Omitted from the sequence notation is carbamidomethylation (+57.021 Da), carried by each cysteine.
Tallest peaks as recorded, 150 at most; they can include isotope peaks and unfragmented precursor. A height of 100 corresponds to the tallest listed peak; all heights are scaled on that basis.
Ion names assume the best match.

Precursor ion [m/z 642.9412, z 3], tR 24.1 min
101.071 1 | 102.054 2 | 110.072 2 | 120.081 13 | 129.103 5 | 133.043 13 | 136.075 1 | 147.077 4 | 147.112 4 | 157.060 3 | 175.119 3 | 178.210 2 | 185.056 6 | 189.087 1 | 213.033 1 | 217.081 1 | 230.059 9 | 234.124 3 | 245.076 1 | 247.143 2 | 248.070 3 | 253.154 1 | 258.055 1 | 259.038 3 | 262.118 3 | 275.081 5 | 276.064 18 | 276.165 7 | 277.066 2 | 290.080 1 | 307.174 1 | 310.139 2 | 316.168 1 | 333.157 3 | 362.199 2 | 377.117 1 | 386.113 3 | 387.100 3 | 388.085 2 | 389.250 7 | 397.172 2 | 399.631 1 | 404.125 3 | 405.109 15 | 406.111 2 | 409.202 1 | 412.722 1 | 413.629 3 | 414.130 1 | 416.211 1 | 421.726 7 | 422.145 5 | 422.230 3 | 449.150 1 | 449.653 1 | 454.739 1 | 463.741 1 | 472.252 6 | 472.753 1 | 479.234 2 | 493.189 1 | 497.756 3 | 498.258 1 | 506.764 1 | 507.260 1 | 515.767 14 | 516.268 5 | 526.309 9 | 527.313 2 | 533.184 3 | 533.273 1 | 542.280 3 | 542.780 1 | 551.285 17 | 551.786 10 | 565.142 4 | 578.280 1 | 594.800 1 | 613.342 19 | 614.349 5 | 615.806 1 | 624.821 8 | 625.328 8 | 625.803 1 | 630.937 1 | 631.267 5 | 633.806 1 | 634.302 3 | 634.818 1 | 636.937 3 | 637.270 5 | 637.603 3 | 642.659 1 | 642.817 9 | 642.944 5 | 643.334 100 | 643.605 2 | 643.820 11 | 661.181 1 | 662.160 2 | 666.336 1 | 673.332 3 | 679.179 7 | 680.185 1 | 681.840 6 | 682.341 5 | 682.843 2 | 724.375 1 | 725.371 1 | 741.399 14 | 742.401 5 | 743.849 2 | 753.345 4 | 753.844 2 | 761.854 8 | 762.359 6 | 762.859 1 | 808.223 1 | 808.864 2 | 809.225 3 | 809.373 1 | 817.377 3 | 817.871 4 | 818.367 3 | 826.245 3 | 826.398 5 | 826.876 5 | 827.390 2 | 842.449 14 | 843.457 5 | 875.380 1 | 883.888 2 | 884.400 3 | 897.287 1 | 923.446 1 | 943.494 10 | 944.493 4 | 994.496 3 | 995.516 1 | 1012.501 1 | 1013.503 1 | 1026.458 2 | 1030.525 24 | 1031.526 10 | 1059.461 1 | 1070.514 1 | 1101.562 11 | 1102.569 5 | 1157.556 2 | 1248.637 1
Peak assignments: 101.071 [immonium Q] | 102.054 [immonium E] | 110.072 [immonium H] | 120.081 [immonium F] | 133.043 [a1] | 175.119 [y1] | 189.087 [int. ST] | 217.081 [int. DE-28] | 234.124 [int. NF-28] | 245.076 [int. DE] | 248.070 [a2] | 258.055 [b2-18] | 262.118 [int. NF] | 275.081 [int. CN] | 276.064 [b2] | 276.165 [y2] | 277.066 [b2 isotope] | 290.080 [int. EC] | 307.174 [y5^2] | 333.157 [int. NFA] | 362.199 [y6-18^2] | 377.117 [a3] | 386.113 [int. ECN-18] | 387.100 [b3-18] | 389.250 [y3] | 404.125 [int. ECN] | 405.109 [b3] | 406.111 [b3 isotope] | 412.722 [y7-18^2] | 421.726 [y7^2] | 422.145 [int. CNF] | 422.230 [y7^2 isotope] | 463.741 [y8-17^2] | 472.252 [y8^2] | 472.753 [y8^2 isotope] | 493.189 [int. CNFA] | 506.764 [y9-18^2] | 507.260 [y9-17^2] | 515.767 [y9^2] | 516.268 [y9^2 isotope] | 526.309 [y4] | 527.313 [y4 isotope] | 542.280 [y10-18^2] | 542.780 [y10-18^2 isotope] | 551.285 [y10^2] | 551.786 [y10^2 isotope] | 565.142 [b4] | 613.342 [y5] | 614.349 [y5 isotope] | 624.821 [y11^2] | 625.328 [y11^2 isotope] | 636.937 [parent-18^3] | 637.270 [parent-17^3] | 637.603 [parent-17^3 isotope] | 642.944 [parent^3] | 662.160 [b5-17] | 673.332 [y12-17^2] | 679.179 [b5] | 680.185 [b5 isotope] | 681.840 [y12^2] | 682.341 [y12^2 isotope] | 682.843 [y12^2 2nd isotope] | 724.375 [y6-17] | 725.371 [y6-17 isotope] | 741.399 [y6] | 742.401 [y6 isotope] | 753.345 [y13-17^2] | 753.844 [y13-17^2 isotope] | 761.854 [y13^2] | 762.359 [y13^2 isotope] | 762.859 [y13^2 2nd isotope] | 809.225 [b6-17] | 817.377 [y14-18^2] | 817.871 [y14-17^2] | 818.367 [y14-17^2 isotope] | 826.245 [b6] | 842.449 [y7] | 843.457 [y7 isotope] | 875.380 [y15-17^2] | 883.888 [y15^2] | 884.400 [y15^2 isotope] | 897.287 [b7] | 943.494 [y8] | 944.493 [y8 isotope] | 1030.525 [y9] | 1031.526 [y9 isotope] | 1101.562 [y10] | 1102.569 [y10 isotope] | 1248.637 [y11]
Matches:
* CDECNFASTTQSHLTR (very strong)
Mods: only the fixed ones
Molecular formula: C76H119N25O30S2
Theoretical neutral mass: 1925.7996 Da
Error: +1.1 ppm
Cleavages seen: 15 of 15
Precursor neutral mass: 1925.802 Da

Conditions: Conditions of this sample: run type: standard; material: synthetic tryptic peptide pool. Fragment spectra were generated by HCD and measured on Orbitrap Fusion ETD. Source: synthetic peptides.